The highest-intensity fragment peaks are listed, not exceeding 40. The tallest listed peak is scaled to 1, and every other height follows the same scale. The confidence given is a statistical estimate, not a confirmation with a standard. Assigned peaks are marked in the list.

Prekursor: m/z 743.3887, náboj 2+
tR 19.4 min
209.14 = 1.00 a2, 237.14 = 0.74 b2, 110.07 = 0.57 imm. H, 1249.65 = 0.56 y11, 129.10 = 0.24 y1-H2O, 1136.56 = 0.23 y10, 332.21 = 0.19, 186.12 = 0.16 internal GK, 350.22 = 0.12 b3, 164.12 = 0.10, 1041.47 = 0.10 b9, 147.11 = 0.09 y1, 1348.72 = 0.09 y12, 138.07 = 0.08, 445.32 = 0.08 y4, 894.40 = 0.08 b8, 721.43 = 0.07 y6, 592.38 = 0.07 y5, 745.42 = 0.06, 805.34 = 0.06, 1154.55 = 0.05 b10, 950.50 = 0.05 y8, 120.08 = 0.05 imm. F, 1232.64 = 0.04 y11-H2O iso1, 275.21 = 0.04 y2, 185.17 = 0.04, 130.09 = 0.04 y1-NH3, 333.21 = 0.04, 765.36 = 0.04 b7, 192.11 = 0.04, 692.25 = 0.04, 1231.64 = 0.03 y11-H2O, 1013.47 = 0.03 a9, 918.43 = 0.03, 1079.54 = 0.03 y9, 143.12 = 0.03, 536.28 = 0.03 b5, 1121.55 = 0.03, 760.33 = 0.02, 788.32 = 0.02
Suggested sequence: HVIGENDEFIGKK - 99%
Mass error: +0.3 ppm
Matched intensity: 86%
Cleavages seen: 11 of 12

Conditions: The digestion used trypsin. The fragments were produced by HCD.